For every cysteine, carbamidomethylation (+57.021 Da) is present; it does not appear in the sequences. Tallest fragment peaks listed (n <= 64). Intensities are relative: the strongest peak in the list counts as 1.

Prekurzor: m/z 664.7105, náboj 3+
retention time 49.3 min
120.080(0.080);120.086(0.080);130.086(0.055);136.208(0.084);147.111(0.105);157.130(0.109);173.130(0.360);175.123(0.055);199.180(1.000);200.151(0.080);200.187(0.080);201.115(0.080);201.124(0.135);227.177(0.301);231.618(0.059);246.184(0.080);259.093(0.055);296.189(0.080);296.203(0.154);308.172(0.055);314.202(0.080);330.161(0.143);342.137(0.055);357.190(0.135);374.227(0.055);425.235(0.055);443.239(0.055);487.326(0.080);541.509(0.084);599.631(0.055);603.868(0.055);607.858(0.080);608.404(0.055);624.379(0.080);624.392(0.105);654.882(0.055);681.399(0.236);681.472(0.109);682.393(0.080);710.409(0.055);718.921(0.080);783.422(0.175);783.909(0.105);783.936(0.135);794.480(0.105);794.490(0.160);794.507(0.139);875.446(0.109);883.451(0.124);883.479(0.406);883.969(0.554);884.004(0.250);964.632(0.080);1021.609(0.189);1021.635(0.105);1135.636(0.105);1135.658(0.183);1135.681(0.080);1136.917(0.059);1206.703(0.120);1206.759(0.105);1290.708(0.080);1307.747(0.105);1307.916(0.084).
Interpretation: LISIEETANGGLLGHLQVK
ID confidence: 99%
PTMs: none
Bond coverage: 16 of 18
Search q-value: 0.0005
Precursor neutral mass: 1991.110 Da
Peak labels: 130.09 y1-NH3; 147.11 y1; 173.13 IS-CO internal; 199.18 a2; 200.19 a2 13C; 201.12 IS internal; 227.18 b2; 246.18 y2; 259.09 EE internal; 296.20 b3-H2O; 308.17 LGH internal; 314.20 b3; 374.23 y3; 487.33 y4; 603.87 y12++; 624.38 y5; 681.40 y6; 682.39 y6 13C; 710.41 y14-NH3++; 718.92 y14++; 783.42 y15++; 783.94 y15++ 13C; 794.49 y7; 883.48 y17++; 883.97 y17++ 13C; 964.63 y9; 1021.61 y10; 1135.66 y11; 1206.70 y12; 1290.71 y13-NH3; 1307.75 y13

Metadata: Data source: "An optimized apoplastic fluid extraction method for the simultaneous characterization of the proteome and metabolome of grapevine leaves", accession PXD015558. The sample derives from Vitis vinifera. Sample details: material: leaf apoplastic fluid; extract: apoplastic proteins, methanol/ammonium acetate precipitated, in-gel trypsin digest. Enzymatic digestion was performed using trypsin. Instrument: TripleTOF 6600.